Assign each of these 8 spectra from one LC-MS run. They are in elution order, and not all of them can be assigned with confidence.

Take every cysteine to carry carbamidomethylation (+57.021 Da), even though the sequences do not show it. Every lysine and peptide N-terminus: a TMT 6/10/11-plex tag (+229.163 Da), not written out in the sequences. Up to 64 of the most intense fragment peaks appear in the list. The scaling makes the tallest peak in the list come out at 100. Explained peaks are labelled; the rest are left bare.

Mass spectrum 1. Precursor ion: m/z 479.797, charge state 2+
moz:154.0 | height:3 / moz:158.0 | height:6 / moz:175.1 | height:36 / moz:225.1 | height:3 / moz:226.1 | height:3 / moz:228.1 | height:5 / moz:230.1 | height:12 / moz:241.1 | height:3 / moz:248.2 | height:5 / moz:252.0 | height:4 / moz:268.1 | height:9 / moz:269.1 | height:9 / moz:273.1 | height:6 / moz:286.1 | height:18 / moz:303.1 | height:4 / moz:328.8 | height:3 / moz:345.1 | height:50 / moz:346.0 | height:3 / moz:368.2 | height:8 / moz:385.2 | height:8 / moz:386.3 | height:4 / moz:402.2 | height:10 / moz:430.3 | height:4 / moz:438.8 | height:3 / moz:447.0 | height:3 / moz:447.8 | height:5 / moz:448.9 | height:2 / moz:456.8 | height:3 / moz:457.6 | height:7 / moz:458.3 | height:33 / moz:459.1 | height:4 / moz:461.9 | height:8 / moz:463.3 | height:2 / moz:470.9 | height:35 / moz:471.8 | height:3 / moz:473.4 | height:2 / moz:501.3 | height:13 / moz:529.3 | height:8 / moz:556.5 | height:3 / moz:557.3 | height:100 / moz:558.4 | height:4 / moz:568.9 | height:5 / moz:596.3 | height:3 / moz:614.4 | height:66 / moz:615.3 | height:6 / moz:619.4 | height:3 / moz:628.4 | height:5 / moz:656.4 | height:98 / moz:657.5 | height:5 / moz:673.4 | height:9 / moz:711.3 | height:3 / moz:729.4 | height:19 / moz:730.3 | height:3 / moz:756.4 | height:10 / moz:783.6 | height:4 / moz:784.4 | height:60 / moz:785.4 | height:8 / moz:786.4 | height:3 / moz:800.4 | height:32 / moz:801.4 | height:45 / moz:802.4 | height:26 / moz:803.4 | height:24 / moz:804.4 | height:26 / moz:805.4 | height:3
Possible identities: none found

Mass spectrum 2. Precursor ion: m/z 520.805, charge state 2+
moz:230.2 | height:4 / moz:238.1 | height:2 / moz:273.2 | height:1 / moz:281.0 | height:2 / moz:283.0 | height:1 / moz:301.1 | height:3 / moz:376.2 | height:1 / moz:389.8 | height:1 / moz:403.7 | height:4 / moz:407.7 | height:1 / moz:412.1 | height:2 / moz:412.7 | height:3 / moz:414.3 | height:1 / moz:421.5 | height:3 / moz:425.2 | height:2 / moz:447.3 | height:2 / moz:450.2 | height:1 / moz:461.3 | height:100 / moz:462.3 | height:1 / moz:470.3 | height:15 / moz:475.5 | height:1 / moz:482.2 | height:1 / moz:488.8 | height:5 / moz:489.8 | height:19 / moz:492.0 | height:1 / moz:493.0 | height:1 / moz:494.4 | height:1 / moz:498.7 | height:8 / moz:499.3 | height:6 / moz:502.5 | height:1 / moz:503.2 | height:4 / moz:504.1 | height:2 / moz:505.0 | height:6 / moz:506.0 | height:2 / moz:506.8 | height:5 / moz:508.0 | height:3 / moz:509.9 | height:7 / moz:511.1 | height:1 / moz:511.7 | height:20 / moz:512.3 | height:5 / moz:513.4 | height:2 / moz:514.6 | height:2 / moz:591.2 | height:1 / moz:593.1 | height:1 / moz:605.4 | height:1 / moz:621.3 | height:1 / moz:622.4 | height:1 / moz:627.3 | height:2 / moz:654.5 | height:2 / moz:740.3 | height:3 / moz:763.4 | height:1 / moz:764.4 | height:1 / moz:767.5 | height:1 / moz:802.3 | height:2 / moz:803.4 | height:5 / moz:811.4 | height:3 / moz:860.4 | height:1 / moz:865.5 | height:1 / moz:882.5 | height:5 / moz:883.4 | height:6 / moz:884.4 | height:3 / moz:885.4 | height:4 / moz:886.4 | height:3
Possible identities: no peptide assigned

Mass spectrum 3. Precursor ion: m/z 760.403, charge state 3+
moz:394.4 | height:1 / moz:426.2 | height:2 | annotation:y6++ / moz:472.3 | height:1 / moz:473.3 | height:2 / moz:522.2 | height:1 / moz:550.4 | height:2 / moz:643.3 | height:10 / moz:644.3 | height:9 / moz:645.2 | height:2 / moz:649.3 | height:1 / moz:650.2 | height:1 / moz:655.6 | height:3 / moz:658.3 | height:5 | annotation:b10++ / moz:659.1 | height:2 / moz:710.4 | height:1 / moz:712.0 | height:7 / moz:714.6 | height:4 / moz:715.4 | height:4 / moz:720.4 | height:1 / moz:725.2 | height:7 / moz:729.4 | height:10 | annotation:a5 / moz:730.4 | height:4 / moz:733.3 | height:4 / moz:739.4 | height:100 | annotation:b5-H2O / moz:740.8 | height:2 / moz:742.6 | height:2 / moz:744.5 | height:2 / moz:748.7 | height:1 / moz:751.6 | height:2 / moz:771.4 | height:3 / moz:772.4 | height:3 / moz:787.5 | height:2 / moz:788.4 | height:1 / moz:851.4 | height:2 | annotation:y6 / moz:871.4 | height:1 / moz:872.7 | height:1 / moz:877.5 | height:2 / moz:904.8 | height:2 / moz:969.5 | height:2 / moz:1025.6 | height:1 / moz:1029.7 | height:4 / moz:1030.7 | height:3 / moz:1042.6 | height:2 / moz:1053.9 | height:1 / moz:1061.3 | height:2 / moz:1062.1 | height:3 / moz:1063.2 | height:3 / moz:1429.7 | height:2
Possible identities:
* LEAVDREGSELPGM(+15.99)SSK, 85%
Explained intensity: 51%

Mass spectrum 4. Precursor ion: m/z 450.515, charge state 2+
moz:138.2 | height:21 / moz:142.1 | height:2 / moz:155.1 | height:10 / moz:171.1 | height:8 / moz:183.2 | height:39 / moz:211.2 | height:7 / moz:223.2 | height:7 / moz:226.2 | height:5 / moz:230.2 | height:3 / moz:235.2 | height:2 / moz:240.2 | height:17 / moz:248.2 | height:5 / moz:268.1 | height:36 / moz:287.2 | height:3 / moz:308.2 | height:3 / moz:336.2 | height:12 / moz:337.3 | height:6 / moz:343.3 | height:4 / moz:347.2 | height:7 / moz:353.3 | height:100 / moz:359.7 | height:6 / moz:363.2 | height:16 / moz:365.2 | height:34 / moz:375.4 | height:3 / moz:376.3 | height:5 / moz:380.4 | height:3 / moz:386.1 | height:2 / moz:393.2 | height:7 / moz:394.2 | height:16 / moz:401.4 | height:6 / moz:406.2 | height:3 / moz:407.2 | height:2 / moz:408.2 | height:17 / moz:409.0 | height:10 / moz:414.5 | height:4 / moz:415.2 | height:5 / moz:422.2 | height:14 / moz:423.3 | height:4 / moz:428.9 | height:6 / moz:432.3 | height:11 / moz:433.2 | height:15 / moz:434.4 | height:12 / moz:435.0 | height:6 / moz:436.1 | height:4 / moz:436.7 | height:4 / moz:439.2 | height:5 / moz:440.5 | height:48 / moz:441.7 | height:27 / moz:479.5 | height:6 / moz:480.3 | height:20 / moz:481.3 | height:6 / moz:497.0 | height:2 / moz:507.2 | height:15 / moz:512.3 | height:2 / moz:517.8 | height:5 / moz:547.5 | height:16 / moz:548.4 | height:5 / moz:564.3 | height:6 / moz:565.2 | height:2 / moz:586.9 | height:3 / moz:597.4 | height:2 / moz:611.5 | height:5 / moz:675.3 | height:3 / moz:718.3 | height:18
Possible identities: no peptide assigned

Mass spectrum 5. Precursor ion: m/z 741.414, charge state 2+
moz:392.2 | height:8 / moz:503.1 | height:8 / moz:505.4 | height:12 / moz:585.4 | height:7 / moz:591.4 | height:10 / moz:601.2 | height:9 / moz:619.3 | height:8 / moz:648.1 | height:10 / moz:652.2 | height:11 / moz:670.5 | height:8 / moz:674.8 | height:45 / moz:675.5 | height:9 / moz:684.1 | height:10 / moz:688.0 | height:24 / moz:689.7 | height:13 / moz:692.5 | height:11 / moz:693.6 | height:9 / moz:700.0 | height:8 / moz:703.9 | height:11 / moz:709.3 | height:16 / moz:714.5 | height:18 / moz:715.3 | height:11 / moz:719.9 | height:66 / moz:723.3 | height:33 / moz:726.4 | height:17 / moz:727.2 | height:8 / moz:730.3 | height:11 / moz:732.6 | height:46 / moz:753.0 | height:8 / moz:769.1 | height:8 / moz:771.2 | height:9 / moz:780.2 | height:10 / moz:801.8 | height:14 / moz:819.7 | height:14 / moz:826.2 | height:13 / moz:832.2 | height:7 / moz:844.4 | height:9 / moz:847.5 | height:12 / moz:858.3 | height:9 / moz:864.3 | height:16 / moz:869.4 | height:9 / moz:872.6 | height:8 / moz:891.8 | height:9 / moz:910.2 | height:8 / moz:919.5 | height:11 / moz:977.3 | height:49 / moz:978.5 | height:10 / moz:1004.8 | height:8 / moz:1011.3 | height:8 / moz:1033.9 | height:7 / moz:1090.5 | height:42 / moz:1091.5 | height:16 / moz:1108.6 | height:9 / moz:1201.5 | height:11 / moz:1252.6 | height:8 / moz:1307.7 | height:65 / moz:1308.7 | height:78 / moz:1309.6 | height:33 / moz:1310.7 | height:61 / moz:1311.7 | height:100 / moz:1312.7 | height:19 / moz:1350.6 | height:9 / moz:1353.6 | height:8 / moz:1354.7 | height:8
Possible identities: no confident match

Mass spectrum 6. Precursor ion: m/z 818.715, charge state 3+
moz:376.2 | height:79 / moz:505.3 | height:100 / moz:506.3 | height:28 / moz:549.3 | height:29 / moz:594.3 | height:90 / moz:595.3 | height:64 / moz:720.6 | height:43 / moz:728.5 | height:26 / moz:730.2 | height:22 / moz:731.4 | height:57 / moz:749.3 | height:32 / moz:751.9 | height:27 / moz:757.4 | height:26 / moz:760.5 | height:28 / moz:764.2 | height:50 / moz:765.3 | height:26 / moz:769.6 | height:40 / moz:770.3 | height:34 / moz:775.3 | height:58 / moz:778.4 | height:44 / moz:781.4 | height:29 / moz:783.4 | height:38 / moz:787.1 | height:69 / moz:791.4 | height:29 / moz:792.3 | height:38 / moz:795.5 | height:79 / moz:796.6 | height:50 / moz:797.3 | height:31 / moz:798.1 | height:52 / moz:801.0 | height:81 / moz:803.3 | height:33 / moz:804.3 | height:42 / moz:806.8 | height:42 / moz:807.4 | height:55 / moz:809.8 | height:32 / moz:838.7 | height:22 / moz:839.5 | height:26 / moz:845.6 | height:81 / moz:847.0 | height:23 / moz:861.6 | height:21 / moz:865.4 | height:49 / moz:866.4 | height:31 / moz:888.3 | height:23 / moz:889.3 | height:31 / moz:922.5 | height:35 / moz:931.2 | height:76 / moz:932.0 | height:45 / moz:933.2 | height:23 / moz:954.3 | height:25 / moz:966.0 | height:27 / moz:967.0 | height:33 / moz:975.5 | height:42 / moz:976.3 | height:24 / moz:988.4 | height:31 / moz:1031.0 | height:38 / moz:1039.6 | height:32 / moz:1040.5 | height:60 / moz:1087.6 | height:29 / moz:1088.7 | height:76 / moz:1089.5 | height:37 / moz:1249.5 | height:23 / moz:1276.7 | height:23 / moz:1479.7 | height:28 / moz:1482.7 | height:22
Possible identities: unknown

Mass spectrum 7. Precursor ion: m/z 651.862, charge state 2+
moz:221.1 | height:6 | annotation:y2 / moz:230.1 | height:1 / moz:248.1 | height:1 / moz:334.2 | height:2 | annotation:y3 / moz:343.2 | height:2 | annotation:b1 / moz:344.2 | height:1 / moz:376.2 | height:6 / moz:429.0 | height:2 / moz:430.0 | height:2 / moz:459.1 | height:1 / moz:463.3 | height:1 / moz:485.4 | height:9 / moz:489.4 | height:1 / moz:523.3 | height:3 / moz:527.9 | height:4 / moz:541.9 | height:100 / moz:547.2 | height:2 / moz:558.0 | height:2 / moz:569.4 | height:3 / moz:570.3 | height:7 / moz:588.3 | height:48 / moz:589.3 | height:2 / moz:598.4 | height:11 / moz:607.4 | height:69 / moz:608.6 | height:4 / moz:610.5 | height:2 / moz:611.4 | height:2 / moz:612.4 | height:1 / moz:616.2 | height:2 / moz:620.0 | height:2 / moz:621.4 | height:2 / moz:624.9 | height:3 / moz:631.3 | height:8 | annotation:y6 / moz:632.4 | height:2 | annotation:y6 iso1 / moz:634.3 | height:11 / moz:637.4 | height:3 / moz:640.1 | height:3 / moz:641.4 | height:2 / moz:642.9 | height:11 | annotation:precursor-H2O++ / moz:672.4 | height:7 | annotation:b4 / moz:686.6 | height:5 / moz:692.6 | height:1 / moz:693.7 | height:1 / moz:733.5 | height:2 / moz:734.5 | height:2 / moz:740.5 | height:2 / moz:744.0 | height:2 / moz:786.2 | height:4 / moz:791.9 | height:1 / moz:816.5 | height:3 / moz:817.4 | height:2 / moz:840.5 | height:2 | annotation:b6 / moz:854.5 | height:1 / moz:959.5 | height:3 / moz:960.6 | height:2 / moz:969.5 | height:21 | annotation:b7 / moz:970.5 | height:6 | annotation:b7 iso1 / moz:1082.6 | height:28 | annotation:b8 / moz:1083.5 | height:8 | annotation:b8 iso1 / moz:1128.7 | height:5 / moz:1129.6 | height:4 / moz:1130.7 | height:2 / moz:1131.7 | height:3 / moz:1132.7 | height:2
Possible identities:
* LVTEPAEIMA, 75%

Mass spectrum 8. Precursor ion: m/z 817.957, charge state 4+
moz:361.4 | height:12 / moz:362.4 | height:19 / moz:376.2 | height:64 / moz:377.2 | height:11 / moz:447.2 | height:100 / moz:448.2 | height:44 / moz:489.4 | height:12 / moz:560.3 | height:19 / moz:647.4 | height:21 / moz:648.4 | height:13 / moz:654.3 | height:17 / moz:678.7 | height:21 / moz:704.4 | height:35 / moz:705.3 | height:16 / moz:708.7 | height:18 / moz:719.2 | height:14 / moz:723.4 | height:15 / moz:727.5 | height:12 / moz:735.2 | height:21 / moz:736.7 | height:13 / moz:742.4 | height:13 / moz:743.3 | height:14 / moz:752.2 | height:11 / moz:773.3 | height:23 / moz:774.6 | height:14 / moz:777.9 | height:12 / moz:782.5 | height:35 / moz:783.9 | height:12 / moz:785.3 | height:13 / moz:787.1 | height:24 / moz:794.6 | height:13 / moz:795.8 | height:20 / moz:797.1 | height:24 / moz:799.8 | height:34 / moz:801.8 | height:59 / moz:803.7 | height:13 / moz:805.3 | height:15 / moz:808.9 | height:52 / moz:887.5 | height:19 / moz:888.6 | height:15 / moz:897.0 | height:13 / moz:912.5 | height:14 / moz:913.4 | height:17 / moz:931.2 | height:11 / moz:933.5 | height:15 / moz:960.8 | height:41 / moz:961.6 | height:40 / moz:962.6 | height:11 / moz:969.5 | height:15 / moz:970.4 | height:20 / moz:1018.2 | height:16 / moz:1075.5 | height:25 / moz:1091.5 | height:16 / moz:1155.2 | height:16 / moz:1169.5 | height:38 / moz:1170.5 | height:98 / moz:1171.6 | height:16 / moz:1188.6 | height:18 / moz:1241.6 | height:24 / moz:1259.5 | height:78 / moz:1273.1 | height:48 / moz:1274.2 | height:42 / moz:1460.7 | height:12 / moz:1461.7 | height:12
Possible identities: unassigned

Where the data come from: Taxonomy: Mus musculus. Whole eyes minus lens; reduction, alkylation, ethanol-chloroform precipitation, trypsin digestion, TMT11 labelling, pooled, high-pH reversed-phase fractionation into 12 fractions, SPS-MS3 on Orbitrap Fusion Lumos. Enzyme used for proteolysis: trypsin. Setup: Orbitrap Fusion Lumos, CID. MS2 resolution: low (0.5 m/z tolerance).